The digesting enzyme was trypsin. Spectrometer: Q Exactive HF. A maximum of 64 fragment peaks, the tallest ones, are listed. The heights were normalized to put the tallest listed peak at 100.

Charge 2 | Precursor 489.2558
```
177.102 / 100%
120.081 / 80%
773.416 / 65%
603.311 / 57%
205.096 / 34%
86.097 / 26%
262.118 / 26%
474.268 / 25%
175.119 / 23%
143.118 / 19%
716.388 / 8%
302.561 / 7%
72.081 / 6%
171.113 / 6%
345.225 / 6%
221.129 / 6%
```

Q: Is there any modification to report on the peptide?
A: No, none.

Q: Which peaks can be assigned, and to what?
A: y1 175.119, y3 345.225, y4 474.268, y5 603.311, y6 716.388, y7 773.416, b2 205.096, b3 262.118, a2 177.102, int. GL-28 143.118, int. GL 171.113, immonium V 72.081, immonium L/I 86.097, immonium F 120.081

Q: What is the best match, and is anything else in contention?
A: GFGLEEAVR
Conf.: 0.99